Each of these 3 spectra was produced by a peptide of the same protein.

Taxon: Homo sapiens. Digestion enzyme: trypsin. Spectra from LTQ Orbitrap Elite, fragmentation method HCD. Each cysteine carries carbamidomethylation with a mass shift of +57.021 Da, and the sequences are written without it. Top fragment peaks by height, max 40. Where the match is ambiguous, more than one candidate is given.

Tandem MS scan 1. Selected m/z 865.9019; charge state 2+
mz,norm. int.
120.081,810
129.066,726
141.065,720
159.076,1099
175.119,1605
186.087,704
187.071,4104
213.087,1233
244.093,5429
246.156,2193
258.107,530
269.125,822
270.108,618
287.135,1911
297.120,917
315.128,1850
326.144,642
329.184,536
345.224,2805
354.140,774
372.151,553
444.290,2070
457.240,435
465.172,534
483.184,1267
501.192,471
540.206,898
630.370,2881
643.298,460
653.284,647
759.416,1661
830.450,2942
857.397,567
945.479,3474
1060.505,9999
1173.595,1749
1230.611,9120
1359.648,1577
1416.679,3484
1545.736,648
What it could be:
1. GEGAGEGIDDAEWVVAR (prob. 0.99)
Peak annotations: 129.066 is internal GA | 159.076 is a2 | 175.119 is y1 | 186.087 is internal GAG | 187.071 is b2 | 244.093 is b3 | 246.156 is y2 | 258.107 is internal EGA | 287.135 is a4 | 297.120 is b4-H2O | 315.128 is b4 | 345.224 is y3 | 354.140 is b5-H2O | 372.151 is b5 | 444.290 is y4 | 483.184 is b6-H2O | 501.192 is b6 | 540.206 is b7-H2O | 630.370 is y5 | 653.284 is b8-H2O | 759.416 is y6 | 830.450 is y7 | 945.479 is y8 | 1060.505 is y9 | 1173.595 is y10 | 1230.611 is y11 | 1359.648 is y12 | 1416.679 is y13

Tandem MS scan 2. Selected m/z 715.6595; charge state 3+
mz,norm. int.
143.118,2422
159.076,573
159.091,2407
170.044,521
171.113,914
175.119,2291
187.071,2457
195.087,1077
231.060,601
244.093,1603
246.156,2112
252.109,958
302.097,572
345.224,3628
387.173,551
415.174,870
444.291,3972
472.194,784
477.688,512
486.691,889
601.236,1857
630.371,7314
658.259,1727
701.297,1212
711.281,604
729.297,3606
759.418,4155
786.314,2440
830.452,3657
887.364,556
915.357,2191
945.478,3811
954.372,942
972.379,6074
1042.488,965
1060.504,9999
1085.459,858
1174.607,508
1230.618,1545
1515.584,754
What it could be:
1. GHGYGEGAGEGIDDAEWVVAR (prob. 0.99)
Peak annotations: 143.118 is internal GI-CO | 159.076 is internal GE-CO | 159.091 is W immonium | 171.113 is internal GI | 175.119 is y1 | 187.071 is internal GE | 195.087 is b2 | 231.060 is internal DD | 244.093 is internal GEG | 246.156 is y2 | 252.109 is b3 | 302.097 is internal DDA | 345.224 is y3 | 415.174 is b4 | 444.291 is y4 | 472.194 is b5 | 477.688 is b11-H2O(2+) | 486.691 is b11(2+) | 601.236 is b6 | 630.371 is y5 | 658.259 is b7 | 701.297 is a8 | 711.281 is b8-H2O | 729.297 is b8 | 759.418 is y6 | 786.314 is b9 | 830.452 is y7 | 887.364 is a10 | 915.357 is b10 | 945.478 is y8 | 954.372 is b11-H2O | 972.379 is b11 | 1042.488 is y9-H2O | 1060.504 is y9 | 1085.459 is b12 | 1230.618 is y11 | 1515.584 is b16

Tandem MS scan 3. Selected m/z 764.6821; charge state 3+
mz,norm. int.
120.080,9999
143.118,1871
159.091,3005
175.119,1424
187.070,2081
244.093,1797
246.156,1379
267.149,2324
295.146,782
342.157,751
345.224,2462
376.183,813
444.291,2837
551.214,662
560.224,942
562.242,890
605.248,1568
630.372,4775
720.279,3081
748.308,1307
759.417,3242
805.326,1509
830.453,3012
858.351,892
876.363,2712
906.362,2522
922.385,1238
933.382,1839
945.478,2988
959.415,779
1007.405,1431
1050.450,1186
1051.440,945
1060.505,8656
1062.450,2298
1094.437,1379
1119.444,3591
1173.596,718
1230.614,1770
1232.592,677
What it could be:
1. FGHGYGEGAGEGIDDAEWVVAR (prob. 0.99)
Peak annotations: 120.080 is F immonium | 159.091 is W immonium | 175.119 is y1 | 187.070 is internal GE | 244.093 is internal GEG | 246.156 is y2 | 342.157 is b3 | 345.224 is y3 | 444.291 is y4 | 551.214 is b12-H2O(2+) | 560.224 is b12(2+) | 562.242 is b5 | 630.372 is y5 | 748.308 is b7 | 759.417 is y6 | 805.326 is b8 | 830.453 is y7 | 858.351 is b9-H2O | 876.363 is b9 | 933.382 is b10 | 945.478 is y8 | 1050.450 is b21-H2O(2+) | 1060.505 is y9 | 1119.444 is b12 | 1173.596 is y10 | 1230.614 is y11

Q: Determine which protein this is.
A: EH domain-containing protein 3 (EHD3, Q9NZN3).

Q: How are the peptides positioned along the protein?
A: FGHGYGEGAGEGIDDAEWVVAR (422-443), GHGYGEGAGEGIDDAEWVVAR (423-443), GEGAGEGIDDAEWVVAR (427-443).

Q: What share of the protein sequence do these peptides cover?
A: 22 of 535 residues, which is 4%.